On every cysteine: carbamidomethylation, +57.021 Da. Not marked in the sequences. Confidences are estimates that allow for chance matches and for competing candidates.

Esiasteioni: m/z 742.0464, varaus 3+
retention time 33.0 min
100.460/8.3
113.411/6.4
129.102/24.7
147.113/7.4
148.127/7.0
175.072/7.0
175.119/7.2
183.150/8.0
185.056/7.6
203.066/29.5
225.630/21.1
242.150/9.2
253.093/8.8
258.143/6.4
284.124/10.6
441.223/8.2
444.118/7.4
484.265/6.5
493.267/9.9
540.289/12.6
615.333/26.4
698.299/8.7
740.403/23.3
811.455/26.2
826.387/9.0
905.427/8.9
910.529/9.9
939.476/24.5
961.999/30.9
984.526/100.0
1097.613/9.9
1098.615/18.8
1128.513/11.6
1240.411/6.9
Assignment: DSVPLDDQEKLPFTVVHER 90%
Modifications: none
Theoretical neutral mass: 2223.1172 Da
Precursor error: +0.1 ppm
Cleavages seen: 8 of 18
Protein: GPI-anchor transamidase component PIGS (Pigs, Q6PD26)
Taxon: Mus musculus
Order taken from the database: D1-S2, P4-K10, P12-F13, T14-V15, H17-E18
Annotated peaks:
* 175.072 = a2+
* 175.119 = y1+
* 185.056 = b2-H2O+
* 203.066 = b2+
* 258.143 = int(EK)
* 284.124 = b3-H2O+
* 441.223 = y3+
* 540.289 = y4+
* 698.299 = int(PLDDQE)
* 740.403 = y6+
* 961.999 = y16++
* 984.526 = y8+
* 1097.613 = y9+

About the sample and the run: The sample is from Mus musculus. Sample details: strain: NIH3T3; material: cell lysate; extract: biotinylated 20(S)-hydroxycholesterol probe pulldown. Protease for the digest: trypsin. Fragmentation by HCD.